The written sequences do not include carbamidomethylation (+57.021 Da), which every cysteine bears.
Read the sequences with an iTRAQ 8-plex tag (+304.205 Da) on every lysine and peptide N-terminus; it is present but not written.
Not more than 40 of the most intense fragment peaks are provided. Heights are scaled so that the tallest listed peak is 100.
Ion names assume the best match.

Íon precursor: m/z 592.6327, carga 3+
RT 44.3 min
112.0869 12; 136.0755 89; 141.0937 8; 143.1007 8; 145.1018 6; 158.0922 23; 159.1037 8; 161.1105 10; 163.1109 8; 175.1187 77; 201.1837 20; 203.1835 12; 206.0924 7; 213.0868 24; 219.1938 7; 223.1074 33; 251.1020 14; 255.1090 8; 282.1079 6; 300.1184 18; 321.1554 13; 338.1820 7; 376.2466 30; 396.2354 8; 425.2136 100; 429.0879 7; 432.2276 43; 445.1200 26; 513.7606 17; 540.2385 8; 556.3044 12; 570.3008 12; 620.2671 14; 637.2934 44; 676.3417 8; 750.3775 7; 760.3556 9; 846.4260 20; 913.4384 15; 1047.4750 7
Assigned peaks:
y1+ +R: 175.1187
y2+ +Y: 338.1820
y3+ +S: 425.2136
y4+ +D: 540.2385
y5+ +P: 637.2934
y6+ +I: 750.3775
y7+ +Y: 913.4384
b1+ +A: 376.2466
b5++: 432.2276
b6++ +Y: 513.7606
b7++ +I: 570.3008
b9++ +PD: 676.3417
y1-NH3+: 158.0922
y2-NH3+: 321.1554
y5-NH3+: 620.2671
b5-NH3+: 846.4260
internal-PD: 213.0868
internal-SY-CO: 223.1074
internal-SY: 251.1020
internal-PDS-H2O: 282.1079
internal-PDS: 300.1184
imm R-NH3: 112.0869
imm Y: 136.0755
Match: ATDRDYIPDSYR - 0.99
Calculated mass: 1774.8793 Da; Order not fixed by the main ion series: T2-D5

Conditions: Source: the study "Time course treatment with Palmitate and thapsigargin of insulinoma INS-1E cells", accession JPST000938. This one is from Rattus rattus. Sample details: material: INS-1E insulinoma cells; strain: INS-1E. The peptides come from proteins digested with trypsin. Data were collected with HCD fragmentation on LTQ Orbitrap Velos.